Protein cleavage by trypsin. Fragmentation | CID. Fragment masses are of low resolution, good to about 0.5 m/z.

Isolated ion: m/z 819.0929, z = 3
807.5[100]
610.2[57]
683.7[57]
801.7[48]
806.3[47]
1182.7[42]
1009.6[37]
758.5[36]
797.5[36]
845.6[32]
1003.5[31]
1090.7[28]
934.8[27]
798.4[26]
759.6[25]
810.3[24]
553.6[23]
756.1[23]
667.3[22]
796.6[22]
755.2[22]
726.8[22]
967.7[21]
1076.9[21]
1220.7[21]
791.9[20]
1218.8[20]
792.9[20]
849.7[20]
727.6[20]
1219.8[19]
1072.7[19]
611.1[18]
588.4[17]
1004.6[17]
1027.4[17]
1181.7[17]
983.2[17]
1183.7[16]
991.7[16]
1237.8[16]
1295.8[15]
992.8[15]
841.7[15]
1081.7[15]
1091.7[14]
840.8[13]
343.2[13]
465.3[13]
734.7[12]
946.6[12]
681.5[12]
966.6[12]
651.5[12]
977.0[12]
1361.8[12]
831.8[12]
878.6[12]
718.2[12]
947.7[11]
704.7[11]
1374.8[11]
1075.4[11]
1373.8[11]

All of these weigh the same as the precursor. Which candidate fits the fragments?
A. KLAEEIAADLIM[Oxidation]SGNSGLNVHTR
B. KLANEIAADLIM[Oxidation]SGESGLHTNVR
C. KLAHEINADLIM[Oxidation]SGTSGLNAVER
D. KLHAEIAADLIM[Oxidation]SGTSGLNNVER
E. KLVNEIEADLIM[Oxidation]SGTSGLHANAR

C, that is, KLAHEINADLIM[Oxidation]SGTSGLNAVER. Matched b and y ions by option: 4 for A, 2 for B, 20 for C, 5 for D and 2 for E.

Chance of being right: 99%
What each peak is:
* 610.2 = b11 2+
* 683.7 = b12 2+
* 806.3 = b15 2+
* 758.5 = y7
* 845.6 = y8
* 1003.5 = y10
* 1090.7 = y11
* 934.8 = b18 2+
* 553.6 = b10 2+
* 726.8 = b13 2+
* 1076.9 = b21 2+
* 1218.8 = b11
* 849.7 = b16 2+
* 1219.8 = b11 isotope
* 588.4 = y5
* 1004.6 = y10 isotope
* 1027.4 = b20 2+
* 991.7 = b19 2+
* 1237.8 = y12
* 1091.7 = y11 isotope
* 946.6 = y9